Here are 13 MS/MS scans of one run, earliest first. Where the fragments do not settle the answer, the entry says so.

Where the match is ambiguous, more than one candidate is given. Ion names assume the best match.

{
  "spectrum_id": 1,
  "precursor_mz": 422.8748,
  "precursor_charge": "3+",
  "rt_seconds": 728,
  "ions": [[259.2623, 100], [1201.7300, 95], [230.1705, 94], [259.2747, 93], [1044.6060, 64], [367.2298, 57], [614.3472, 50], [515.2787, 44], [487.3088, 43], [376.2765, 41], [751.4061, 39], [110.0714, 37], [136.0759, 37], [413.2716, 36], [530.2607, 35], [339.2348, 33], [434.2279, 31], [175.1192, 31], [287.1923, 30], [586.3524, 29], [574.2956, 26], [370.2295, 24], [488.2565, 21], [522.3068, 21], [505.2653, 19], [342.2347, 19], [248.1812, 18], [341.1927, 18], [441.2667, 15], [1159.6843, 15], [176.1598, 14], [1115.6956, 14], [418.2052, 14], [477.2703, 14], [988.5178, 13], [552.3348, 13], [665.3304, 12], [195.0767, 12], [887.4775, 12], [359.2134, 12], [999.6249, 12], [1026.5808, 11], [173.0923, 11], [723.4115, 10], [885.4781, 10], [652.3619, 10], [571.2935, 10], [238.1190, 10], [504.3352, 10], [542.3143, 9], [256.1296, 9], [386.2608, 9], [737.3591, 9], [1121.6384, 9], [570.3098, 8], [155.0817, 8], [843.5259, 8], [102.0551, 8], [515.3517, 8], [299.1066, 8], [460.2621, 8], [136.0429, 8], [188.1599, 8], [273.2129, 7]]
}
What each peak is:
Imm-E 102.0551
Imm-H 110.0714
Imm-Y 136.0759
y1 175.1192
whole tag 230.1705
a1 339.2348
b1 367.2298
y3 418.2052
b2 530.2607
y5 574.2956
a3 665.3304
y6 737.3591
Peptide call: (+229.16)-HM(+31.99)YGVNER, moderate

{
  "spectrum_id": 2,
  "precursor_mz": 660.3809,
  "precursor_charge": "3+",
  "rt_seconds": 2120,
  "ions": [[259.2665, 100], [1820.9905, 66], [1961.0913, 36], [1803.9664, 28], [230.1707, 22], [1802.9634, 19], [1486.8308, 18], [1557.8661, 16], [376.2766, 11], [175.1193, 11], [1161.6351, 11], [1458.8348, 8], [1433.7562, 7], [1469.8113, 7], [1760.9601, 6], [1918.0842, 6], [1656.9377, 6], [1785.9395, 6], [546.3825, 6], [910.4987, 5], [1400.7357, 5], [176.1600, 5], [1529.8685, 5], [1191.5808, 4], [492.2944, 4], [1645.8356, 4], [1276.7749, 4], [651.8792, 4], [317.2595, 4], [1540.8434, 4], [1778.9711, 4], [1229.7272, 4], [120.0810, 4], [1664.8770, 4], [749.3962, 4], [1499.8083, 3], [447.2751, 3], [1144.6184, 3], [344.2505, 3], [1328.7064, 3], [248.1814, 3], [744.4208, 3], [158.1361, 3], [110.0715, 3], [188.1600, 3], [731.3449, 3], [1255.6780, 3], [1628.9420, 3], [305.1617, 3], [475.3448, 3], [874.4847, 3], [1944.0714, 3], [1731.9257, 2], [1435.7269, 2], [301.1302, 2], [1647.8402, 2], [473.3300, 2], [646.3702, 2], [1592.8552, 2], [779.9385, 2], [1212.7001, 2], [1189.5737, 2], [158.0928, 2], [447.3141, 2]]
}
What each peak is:
Imm-F 120.0810
y1-17 158.0928
y1 175.1193
whole tag 230.1707
y2-17 305.1617
y4 492.2944
y6 749.3962
b6-17 1212.7001
b6 1229.7272
a8 1458.8348
b8-17 1469.8113
b8 1486.8308
a9 1529.8685
b9-17 1540.8434
b9 1557.8661
y11 1592.8552
a10 1628.9420
b10 1656.9377
Peptide call: (+229.16)-REEVK(+229.16)EQEAVFR at M+1, very strong
Matched intensity: 23%
Bond coverage: 6 of 11
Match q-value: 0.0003
Protein match: Uncharacterized zinc protease YmfH (ymfH, O31766)
Residues: 235-246

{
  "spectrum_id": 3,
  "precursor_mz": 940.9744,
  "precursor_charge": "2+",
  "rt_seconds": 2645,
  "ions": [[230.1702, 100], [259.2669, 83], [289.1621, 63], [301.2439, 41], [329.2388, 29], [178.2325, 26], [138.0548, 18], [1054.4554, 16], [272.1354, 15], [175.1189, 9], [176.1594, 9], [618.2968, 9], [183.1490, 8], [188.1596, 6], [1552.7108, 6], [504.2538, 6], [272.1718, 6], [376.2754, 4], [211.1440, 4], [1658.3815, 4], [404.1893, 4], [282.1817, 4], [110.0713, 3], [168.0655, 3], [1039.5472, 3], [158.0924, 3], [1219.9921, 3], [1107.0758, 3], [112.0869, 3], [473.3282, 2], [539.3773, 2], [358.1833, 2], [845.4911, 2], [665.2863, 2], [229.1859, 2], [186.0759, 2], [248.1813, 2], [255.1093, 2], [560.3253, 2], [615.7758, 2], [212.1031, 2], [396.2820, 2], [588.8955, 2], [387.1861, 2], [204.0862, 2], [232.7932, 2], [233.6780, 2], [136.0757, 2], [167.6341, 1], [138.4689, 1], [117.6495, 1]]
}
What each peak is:
Imm-R-17 112.0869
Imm-Y 136.0757
y1-17 158.0924
y1 175.1189
whole tag 230.1702
y2-17 272.1354
internal-PLA 282.1817
y2 289.1621
a1 301.2439
b1 329.2388
y3 404.1893
b3 539.3773
y9 1054.4554
Peptide call: (+229.16)-VPLATDGTYNNTN(+0.98)NR at M+1, very weak; alternatively (+229.16)-VPLATDGTYN(+0.98)NTNNR at M+1, very weak

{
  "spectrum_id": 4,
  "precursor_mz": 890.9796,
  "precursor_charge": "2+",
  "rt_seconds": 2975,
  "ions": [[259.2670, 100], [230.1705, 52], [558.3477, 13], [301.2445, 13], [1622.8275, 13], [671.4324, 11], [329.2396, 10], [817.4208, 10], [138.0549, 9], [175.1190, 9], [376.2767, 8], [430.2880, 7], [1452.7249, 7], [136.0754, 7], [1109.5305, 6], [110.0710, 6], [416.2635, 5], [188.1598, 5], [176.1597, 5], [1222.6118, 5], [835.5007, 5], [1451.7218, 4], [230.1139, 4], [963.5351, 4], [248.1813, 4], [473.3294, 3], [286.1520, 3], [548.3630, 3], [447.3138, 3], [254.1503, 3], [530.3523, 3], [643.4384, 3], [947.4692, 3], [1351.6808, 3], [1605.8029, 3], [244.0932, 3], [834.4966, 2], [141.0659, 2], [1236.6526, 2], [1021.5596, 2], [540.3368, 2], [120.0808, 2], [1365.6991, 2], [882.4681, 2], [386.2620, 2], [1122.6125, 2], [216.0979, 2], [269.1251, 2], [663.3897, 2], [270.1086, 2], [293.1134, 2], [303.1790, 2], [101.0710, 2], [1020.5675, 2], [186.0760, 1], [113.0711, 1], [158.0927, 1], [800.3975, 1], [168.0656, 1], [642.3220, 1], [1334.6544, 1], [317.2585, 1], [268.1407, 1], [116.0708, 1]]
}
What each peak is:
Imm-Q 101.0710
Imm-Y 136.0754
y1-17 158.0927
y1 175.1190
whole tag 230.1705
y2-17 286.1520
a1 301.2445
y2 303.1790
b1 329.2396
y3 416.2635
b2 430.2880
a3 530.3523
b3-18 540.3368
b3 558.3477
y5-17 642.3220
a4 643.4384
b4 671.4324
y7-17 800.3975
y7 817.4208
b5 834.4966
b5 M+1 835.5007
b6 963.5351
b7 1020.5675
y9 1109.5305
y10 1222.6118
y12 1451.7218
y12 M+1 1452.7249
Peptide call: (+229.16)-VTQIYEGTNEIQR at M+1, very strong
Matched intensity: 47%
Bond coverage: 10 of 12
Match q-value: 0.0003
Protein match: Acyl-CoA dehydrogenase (mmgC, P45857)
Residues: 356-368

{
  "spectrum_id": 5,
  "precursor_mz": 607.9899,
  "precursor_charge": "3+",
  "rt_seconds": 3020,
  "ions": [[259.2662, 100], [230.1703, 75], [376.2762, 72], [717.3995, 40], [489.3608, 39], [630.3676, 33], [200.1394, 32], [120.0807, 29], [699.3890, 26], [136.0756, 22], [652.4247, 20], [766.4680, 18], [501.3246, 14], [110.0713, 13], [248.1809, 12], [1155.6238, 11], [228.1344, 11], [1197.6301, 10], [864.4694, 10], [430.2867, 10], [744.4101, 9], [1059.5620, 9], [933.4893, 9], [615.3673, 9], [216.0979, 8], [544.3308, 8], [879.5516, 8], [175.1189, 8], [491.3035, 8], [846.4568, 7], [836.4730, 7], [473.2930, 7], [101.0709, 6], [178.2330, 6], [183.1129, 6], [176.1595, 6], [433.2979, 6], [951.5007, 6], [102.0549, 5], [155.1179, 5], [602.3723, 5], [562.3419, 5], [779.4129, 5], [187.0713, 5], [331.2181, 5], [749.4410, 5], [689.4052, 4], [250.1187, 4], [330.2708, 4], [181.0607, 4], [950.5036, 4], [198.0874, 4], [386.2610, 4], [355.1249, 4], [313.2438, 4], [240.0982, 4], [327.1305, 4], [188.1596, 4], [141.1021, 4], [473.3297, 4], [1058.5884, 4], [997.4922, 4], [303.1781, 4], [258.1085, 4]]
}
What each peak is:
Imm-Q 101.0709
Imm-E 102.0549
Imm-Y 136.0756
a2 200.1394
b2 228.1344
whole tag 230.1703
y1 376.2762
y2 489.3608
y3 652.4247
y4-17 749.4410
y4 766.4680
y5 879.5516
Peptide call: NIEGGEQSQLNYLK(+229.16), strong
Matched intensity: 37%
Bond coverage: 6 of 13
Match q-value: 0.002
Protein match: Glutamate--tRNA ligase (gltX, P22250)
Residues: 51-64

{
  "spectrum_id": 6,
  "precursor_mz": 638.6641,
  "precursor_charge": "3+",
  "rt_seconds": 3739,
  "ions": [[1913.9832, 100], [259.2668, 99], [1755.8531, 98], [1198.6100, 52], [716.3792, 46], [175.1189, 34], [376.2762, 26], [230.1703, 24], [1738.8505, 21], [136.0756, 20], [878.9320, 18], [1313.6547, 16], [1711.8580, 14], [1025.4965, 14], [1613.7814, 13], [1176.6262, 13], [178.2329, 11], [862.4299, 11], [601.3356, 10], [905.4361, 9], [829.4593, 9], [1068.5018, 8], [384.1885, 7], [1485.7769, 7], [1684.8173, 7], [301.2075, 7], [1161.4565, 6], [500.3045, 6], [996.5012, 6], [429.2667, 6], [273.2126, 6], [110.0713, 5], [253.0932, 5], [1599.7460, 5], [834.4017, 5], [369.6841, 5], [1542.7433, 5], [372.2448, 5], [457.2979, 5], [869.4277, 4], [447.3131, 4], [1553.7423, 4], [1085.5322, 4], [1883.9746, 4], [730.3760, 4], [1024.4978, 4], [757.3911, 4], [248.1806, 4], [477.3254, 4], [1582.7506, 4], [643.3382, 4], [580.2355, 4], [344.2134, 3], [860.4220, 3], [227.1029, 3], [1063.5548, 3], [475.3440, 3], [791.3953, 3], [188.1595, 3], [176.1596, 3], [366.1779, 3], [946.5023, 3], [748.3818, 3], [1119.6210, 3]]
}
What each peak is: no ion series assigned
Peptide call: unknown

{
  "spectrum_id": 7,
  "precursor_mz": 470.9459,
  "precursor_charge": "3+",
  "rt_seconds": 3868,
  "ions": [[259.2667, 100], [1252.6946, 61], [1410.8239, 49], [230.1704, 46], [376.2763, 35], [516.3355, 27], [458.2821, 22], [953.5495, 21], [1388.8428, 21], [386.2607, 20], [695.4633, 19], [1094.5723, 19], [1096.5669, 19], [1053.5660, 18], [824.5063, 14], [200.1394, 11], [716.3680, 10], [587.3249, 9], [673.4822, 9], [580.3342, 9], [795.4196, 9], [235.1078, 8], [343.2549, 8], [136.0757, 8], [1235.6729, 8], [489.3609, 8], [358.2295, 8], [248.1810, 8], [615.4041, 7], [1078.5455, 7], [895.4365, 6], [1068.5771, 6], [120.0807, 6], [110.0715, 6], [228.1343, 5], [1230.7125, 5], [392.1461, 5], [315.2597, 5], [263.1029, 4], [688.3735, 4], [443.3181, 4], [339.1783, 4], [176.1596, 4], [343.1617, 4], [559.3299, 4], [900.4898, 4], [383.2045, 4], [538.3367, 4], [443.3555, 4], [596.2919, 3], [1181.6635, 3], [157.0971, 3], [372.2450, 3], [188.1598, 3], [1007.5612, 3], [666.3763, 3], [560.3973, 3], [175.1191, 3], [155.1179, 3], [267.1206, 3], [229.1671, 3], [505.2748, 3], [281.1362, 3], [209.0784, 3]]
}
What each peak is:
whole tag 230.1704
a1 315.2597
b1 343.2549
y1 376.2763
b2 458.2821
y2 489.3609
a3 559.3299
y3 560.3973
b3 587.3249
y4 673.4822
y5 824.5063
y6 953.5495
y7 1068.5771
precursor 1410.8239
Peptide call: (+229.16)-IDEELALK(+229.16) and a sodium ion in place of a proton (+21.982 Da), position not fixed by the fragments, strong
Protein match: Small ribosomal subunit protein bS16 (rpsP, P21474)
Residues: 51-58

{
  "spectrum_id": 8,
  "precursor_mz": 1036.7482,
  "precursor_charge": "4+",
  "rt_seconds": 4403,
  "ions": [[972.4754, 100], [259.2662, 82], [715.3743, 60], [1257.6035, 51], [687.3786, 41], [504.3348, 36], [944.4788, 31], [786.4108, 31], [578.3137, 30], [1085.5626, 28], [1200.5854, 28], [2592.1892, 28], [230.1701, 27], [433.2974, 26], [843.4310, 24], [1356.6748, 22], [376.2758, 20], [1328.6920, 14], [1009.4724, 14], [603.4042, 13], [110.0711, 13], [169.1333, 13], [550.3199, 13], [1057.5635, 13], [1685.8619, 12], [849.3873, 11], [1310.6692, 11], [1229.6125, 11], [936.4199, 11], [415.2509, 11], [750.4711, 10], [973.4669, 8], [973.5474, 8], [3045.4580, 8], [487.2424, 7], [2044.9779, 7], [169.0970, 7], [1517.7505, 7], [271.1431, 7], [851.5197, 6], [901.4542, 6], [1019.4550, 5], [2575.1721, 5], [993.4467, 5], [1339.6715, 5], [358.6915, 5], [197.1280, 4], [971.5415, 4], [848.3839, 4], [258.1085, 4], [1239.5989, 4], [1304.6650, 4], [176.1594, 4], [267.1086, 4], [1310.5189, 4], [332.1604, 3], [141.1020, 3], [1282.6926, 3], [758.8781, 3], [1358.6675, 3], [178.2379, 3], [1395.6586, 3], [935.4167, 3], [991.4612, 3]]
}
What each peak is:
Imm-H 110.0711
internal-PA-28 141.1020
internal-PA 169.0970
internal-VP-28 169.1333
internal-VP 197.1280
whole tag 230.1701
internal-AGE 258.1085
internal-PAY 332.1604
y1 376.2758
b2 415.2509
y2 433.2974
y3 504.3348
a3 550.3199
b3 578.3137
y4 603.4042
a4 687.3786
b4 715.3743
y5 750.4711
y12^2 758.8781
b5 786.4108
b6 843.4310
y6 851.5197
a7 944.4788
b7 972.4754
a8 1057.5635
b8 1085.5626
b9 1200.5854
a10 1229.6125
b10-18 1239.5989
b10 1257.6035
y10 1282.6926
b11 1356.6748
y17 2044.9779
y22-17 2575.1721
y22 2592.1892
Peptide call: (+229.16)-GQYHAGEIDGVPVPAYTDEDNVAPDSNTETFVAGK(+229.16) and a sodium ion in place of a proton (+21.982 Da), position not fixed by the fragments, strong
Protein match: Glucose-6-phosphate 1-dehydrogenase (zwf, P54547)
Residues: 288-322

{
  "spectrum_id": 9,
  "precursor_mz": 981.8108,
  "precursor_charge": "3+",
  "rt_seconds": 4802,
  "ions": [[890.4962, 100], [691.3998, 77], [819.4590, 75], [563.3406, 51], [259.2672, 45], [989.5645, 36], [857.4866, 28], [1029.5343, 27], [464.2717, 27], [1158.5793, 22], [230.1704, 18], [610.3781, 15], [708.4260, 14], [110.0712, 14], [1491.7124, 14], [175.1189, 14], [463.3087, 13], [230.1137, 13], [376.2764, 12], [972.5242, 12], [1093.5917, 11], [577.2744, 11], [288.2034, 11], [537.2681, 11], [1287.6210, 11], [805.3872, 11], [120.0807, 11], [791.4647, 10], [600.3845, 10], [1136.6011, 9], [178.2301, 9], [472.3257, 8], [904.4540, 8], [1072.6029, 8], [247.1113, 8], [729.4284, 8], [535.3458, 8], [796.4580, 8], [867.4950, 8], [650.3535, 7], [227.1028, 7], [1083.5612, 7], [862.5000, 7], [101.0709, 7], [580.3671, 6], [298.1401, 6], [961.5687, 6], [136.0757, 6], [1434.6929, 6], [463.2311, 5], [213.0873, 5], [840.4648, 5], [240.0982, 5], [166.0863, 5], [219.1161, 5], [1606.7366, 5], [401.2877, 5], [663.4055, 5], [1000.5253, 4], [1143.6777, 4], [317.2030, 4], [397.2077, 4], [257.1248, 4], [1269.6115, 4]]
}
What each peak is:
Imm-Q 101.0709
Imm-F 120.0807
y1 175.1189
internal-VM(+15.99)-28 219.1161
whole tag 230.1704
internal-VM(+15.99) 247.1113
internal-QQ 257.1248
y2 288.2034
b1 317.2030
y3 401.2877
b2 464.2717
y4 472.3257
a3 535.3458
b3 563.3406
y5 600.3845
a4 663.4055
b4 691.3998
y6 729.4284
a5 791.4647
b5 819.4590
y7-17 840.4648
y7 857.4866
a6 862.5000
b6 890.4962
a7 961.5687
b7 989.5645
y9 1029.5343
b8-64 1072.6029
b8 1136.6011
y10 1158.5793
y11-18 1269.6115
y11 1287.6210
y12 1434.6929
y13 1491.7124
y14 1606.7366
Peptide call: (+229.16)-SFVQQAVM(+15.99)VTN(+0.98)GFEEGDQEQAILR at M+1, moderate

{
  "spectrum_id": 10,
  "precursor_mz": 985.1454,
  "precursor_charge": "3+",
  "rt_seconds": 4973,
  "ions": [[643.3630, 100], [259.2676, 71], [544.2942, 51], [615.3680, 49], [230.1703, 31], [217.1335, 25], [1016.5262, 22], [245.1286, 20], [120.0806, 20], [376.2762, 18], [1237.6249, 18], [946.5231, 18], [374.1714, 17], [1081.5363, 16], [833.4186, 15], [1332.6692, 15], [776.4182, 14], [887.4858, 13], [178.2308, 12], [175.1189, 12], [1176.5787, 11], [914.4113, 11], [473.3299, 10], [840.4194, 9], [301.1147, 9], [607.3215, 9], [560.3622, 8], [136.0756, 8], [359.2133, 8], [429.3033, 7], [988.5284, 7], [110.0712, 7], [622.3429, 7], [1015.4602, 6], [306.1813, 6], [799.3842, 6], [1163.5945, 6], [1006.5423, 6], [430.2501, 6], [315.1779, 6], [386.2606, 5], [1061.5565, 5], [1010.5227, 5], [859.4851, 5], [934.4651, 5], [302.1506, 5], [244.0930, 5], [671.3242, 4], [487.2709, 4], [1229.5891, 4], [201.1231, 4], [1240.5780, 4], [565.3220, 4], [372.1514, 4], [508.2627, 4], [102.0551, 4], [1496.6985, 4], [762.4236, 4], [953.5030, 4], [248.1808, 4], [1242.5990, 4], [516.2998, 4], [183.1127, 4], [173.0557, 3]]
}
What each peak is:
Imm-F 120.0806
Imm-Y 136.0756
whole tag 230.1703
y1 376.2762
y2 473.3299
b2 508.2627
y3 560.3622
b3 671.3242
y5 762.4236
b4 799.3842
b5 914.4113
y7-18 988.5284
y7 1006.5423
b6 1015.4602
b8 1242.5990
Peptide call: (+229.16)-DYYQN(+0.98)TVQLSFDDQPFSDSPK(+229.16), strong
Matched intensity: 18%
Bond coverage: 11 of 20
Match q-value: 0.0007
Protein match: Putative 8-oxo-dGTP diphosphatase YtkD (ytkD, O35013)
Residues: 6-26

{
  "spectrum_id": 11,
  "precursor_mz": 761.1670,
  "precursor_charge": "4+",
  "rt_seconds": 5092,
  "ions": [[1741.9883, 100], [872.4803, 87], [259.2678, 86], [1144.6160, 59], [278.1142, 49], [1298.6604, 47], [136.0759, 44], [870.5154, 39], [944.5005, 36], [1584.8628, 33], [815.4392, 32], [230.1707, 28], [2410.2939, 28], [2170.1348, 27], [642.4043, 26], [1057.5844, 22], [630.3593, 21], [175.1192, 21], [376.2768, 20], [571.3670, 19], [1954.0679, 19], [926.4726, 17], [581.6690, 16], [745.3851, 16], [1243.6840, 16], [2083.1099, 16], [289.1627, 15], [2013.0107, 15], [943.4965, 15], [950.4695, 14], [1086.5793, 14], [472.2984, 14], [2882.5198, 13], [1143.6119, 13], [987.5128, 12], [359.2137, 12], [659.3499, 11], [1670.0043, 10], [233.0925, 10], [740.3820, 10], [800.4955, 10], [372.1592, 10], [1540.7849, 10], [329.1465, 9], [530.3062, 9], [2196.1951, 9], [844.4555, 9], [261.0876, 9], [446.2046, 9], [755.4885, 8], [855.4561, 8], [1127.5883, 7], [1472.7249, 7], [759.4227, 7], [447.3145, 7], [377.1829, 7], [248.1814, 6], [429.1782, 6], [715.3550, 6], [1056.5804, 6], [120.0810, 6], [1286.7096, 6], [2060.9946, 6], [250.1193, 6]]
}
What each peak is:
y1 175.1192
whole tag 230.1707
y2 289.1627
b1 359.2137
b2 472.2984
b3 571.3670
y5 630.3593
b4 642.4043
y6 745.3851
b5 755.4885
y7 844.4555
b6 870.5154
y9 1086.5793
y11 1298.6604
b11 1741.9883
b13 1954.0679
b14 2083.1099
y16 2170.1348
b15 2196.1951
b17 2410.2939
Peptide call: (+229.16)-ELVAIN(+0.98)NRK(+229.16)EDPDELVDIVENR at M+2, strong
Matched intensity: 38%
Bond coverage: 14 of 21
Protein match: Stage V sporulation protein AF (spoVAF, P31845)
Residues: 66-87

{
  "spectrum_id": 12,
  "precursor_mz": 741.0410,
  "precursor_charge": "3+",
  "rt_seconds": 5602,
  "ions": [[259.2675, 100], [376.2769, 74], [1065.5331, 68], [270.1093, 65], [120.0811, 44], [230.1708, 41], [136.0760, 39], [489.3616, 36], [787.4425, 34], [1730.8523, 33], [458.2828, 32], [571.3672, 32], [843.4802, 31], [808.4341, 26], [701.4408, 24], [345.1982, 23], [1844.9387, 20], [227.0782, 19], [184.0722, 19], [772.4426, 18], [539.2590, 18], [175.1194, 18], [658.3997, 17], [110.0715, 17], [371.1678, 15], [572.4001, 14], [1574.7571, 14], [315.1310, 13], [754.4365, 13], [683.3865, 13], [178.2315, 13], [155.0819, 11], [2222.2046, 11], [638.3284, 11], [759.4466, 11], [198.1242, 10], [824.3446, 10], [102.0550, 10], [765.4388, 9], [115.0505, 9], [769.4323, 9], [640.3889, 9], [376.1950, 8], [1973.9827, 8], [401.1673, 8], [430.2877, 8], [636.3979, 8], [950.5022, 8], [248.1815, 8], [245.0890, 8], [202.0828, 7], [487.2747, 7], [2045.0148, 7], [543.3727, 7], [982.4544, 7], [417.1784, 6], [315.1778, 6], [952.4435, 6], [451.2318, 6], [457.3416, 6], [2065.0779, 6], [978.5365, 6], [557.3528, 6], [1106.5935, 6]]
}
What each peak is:
Imm-E 102.0550
Imm-F 120.0811
y1 175.1194
whole tag 230.1708
y3 430.2877
y4 543.3727
y5-18 640.3889
y5 658.3997
y6-18 769.4323
y6 787.4425
y12^2 808.4341
y13 1730.8523
y14 1844.9387
Peptide call: (+229.16)-M(+15.99)NDQFK(+100.02)DIPEDIRVR, strong
Matched intensity: 23%
Bond coverage: 8 of 14
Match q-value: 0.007
Protein match: Uncharacterized protein (J5227_08130, A0A8I1WC87)
Residues: 1-15

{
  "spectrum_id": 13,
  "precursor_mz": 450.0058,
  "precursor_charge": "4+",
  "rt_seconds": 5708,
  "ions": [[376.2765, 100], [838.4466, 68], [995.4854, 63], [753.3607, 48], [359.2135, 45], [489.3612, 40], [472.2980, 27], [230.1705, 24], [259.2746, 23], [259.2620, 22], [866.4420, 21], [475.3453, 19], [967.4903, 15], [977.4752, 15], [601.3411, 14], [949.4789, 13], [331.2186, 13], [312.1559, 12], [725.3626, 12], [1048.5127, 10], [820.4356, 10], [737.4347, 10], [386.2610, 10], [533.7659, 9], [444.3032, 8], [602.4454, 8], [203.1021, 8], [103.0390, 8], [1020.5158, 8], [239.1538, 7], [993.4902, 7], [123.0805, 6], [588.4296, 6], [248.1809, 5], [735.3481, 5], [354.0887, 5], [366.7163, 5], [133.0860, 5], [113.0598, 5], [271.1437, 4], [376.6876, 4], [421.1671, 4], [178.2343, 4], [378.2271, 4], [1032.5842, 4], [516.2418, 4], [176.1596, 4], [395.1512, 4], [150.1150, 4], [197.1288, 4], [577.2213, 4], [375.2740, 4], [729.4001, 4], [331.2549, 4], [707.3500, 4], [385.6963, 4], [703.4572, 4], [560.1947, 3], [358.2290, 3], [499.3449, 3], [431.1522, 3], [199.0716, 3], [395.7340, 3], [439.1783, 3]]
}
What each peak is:
whole tag 230.1705
a1 331.2186
b1 359.2135
y1 376.2765
internal-IE(+23.96)Q 395.1512
a2 444.3032
b2 472.2980
y2 489.3612
y3 602.4454
a4 725.3626
b4-18 735.3481
b4 753.3607
a5 838.4466
b5 866.4420
a6 967.4903
b6-18 977.4752
b6 995.4854
b7-18 1048.5127
Peptide call: (+229.16)-EIEQLEAEILK(+229.16) with an aluminium ion in place of three protons (+23.958 Da); the site is not settled, strong
Protein match: Uncharacterized protein YckD (yckD, P42402)
Residues: 46-56

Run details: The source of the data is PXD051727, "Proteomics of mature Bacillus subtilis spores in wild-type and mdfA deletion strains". Organism(s): Bacillus subtilis PY79. The sample: strain: PY79; material: mature spores; extract: high pH reversed-phase peptide fraction; fraction: 2. Protein cleavage by trypsin. Instrument = Orbitrap Fusion.